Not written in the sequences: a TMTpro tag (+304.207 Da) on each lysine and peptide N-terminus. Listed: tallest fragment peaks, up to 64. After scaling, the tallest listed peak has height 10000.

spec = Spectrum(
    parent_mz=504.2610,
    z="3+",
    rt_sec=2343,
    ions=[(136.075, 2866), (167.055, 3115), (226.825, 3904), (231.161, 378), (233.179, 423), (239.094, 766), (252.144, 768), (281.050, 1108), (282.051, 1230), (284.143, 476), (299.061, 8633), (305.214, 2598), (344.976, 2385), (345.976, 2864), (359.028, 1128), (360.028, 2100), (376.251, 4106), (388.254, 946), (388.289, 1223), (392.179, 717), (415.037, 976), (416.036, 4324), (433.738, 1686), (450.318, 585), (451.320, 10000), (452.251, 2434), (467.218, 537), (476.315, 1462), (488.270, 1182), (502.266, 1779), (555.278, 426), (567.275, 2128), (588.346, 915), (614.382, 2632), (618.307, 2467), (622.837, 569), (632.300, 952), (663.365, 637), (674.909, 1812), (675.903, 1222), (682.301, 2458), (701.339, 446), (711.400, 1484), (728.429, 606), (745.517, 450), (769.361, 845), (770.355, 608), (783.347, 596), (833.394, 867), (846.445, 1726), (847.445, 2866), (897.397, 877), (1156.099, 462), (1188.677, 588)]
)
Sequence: M(ox)DDTNYK - 99%
Elemental formula: C52[13C]14H105N11[15N]4O22S
Error: -1.2 ppm
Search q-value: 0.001
Source protein: LPS biosynthesis protein WbpG (wbpG, Q6MME4)
Observed mass: 1509.761 Da
Residues the ladder does not order: none
Fragment matches: y1 = 451.320 | y2 = 614.382 | y3 = 728.429 | b1 = 452.251 | b2 = 567.275 | b3 = 682.301 | b4 = 783.347 | b5 = 897.397 | y3-NH3 = 711.400 | b3-CH4SO = 618.307 | b5-CH4SO = 833.394 | imm Y = 136.075 | tag ion = 305.214

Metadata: Protein cleavage by trypsin. Mass spectrometer: Orbitrap Fusion Lumos.